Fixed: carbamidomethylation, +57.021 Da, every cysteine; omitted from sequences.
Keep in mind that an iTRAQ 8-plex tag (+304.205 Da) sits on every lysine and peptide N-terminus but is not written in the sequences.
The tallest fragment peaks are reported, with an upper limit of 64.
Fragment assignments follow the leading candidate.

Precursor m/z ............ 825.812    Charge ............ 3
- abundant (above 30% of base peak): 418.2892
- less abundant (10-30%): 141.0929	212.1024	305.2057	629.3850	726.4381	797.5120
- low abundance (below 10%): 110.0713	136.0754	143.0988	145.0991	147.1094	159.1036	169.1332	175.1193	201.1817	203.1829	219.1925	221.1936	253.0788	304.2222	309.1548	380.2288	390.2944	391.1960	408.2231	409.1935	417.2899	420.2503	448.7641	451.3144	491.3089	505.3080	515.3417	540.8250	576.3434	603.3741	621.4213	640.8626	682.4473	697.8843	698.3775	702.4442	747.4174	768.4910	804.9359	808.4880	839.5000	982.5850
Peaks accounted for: 418.29 [b1]; 390.29 [a1]; 448.76 [b6^2+]; 451.31 [y1]; 540.83 [b8^2+]; 110.07 [Imm-H]; 804.94 [b13^2+]; 621.42 [y3]; 505.31 [b7^2+]; 697.88 [b11^2+]; 420.25 [b5^2+]; 768.49 [y4]; 702.44 [b4]; 640.86 [b10^2+]; 603.37 [b3]; 576.34 [b9^2+]; 982.59 [y6]; 747.42 [b12^2+]; 839.50 [b5]
Ranking:
* IGQVHGIAAENVDVFGLK: 0.99
Elemental formula: C98[13C]14H183N29[15N]2O31
Explained intensity: 54%
Cleavages seen: 15 of 17
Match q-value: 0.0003
Source protein: DE-cadherin (C7M84_013361, A0A423SWA2)
Residues: 336-353
Species: Penaeus vannamei
Neutral mass: 2474.414 Da

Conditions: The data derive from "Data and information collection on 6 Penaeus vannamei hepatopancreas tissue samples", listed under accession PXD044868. The sample originates from Penaeus vannamei. Sample conditions: material: hepatopancreas; treatment: white spot syndrome virus infection; time: 12 h post infection. For digestion, trypsin was used. MS/MS acquired on Q Exactive HF.